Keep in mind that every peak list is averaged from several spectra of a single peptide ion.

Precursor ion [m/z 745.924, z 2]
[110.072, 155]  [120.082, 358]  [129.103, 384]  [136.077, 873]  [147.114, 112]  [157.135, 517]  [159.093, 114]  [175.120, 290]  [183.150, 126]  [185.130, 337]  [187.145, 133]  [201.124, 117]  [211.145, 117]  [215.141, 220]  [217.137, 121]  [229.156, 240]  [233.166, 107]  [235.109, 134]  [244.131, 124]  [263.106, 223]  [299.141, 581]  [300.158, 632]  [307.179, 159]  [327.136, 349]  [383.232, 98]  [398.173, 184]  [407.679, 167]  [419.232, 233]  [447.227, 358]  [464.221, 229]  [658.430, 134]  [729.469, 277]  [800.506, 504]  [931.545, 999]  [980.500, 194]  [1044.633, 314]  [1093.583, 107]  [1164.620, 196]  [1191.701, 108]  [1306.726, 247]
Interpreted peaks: 175.120 is y1 +R, 658.430 is y5, 729.469 is y6 +A, 800.506 is y7 +A, 931.545 is y8 +M, 1044.633 is y9 +I, 1191.701 is y10 +F, 1306.726 is y11 +D, 185.130 is b2 +AI, 300.158 is b3 +D, 447.227 is b4 +F, 157.135 is a2, 419.232 is a4, 235.109 is int DF-CO, 263.106 is int DF, 120.082 is imm. F
Ranked matches:
- AIDFIMAALELKR, 99%
Monoisotopic mass: 1489.8327 Da
Bonds covered: 8 of 12
Order not shown by the fragments: A1-I2, L9-K12

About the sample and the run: The origin of the sample is Escherichia coli. The peptide ions were fragmented by HCD.